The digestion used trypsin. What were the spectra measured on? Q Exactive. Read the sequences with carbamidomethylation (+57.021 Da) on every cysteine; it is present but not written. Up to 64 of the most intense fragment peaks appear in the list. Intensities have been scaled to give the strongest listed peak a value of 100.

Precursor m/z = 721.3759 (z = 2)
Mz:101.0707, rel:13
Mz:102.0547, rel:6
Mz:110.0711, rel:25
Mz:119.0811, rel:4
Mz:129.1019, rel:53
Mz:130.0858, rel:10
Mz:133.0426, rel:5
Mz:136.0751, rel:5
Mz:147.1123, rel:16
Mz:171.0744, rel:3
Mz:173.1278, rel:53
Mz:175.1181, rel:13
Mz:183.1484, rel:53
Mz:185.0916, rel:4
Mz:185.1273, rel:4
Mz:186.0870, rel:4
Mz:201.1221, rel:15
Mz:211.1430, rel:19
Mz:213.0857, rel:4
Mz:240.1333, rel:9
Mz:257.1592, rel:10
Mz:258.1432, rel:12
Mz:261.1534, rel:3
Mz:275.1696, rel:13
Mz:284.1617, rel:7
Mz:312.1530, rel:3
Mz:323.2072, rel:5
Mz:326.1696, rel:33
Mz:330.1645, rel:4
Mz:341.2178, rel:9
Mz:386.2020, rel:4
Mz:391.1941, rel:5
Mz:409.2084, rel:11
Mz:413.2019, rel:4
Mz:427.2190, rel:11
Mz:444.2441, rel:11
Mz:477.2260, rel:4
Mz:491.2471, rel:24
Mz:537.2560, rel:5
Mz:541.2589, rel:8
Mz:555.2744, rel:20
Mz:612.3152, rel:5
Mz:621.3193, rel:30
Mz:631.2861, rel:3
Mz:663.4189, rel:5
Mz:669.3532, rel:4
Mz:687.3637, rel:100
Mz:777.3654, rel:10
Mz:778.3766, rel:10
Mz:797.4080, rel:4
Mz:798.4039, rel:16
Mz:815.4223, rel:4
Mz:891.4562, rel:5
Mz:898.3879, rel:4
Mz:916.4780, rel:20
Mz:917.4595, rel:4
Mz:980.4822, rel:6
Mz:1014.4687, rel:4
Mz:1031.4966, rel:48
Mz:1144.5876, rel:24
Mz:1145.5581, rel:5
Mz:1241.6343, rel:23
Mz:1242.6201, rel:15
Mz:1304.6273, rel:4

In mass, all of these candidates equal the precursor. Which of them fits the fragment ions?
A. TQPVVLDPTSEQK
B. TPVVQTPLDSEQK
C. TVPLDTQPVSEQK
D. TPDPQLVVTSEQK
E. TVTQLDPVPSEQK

C, TVPLDTQPVSEQK. Looking at matched b and y ions, we get 4 for A, 5 for B, 11 for C, 3 for D and 7 for E.

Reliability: almost certain
Fragment ions:
immonium Q: 101.0707
immonium E: 102.0547
y1-18: 129.1019
y1-17: 130.0858
y1: 147.1123
a2: 173.1278
int PL-28: 183.1484
b2: 201.1221
int PL: 211.1430
y2-18: 257.1592
y2-17: 258.1432
y2: 275.1696
int PVS: 284.1617
int LDT-18: 312.1530
int PLD: 326.1696
int LDT: 330.1645
y3-18: 386.2020
int PVSE: 413.2019
int PLDT: 427.2190
y4: 491.2471
int PVSEQ: 541.2589
int PLDTQ: 555.2744
y11-18(2+): 612.3152
y11(2+): 621.3193
y6-18: 669.3532
y6: 687.3637
y7-18: 797.4080
y7-17: 798.4039
y7: 815.4223
y8: 916.4780
y9-17: 1014.4687
y9: 1031.4966
y10: 1144.5876
y11: 1241.6343